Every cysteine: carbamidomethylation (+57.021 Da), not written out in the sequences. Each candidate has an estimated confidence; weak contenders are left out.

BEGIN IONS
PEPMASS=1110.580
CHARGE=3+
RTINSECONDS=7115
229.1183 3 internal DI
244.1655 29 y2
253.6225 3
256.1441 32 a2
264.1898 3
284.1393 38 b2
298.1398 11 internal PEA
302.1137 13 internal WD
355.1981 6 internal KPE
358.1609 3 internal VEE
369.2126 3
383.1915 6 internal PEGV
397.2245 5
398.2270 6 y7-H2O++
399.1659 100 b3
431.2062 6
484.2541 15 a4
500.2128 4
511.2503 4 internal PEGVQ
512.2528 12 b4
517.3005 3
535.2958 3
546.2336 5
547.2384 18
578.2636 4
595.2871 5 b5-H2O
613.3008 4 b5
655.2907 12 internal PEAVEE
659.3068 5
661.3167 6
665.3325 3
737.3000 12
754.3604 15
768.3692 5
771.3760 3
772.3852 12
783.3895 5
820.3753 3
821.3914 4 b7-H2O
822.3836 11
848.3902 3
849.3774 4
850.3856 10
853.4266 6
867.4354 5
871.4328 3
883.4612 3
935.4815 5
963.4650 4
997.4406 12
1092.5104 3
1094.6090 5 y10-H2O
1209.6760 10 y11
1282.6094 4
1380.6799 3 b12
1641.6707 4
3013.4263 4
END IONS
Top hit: PWDITPEGVQAWVEDGLVKPEAVEEVVLPK, 60%
Precursor neutral mass: 3328.718 Da

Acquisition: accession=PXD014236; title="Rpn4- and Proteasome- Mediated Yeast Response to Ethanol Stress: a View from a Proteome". This one is from Saccharomyces cerevisiae. The protein sample was treated with trypsin for digestion. Acquisition was done on Q Exactive HF.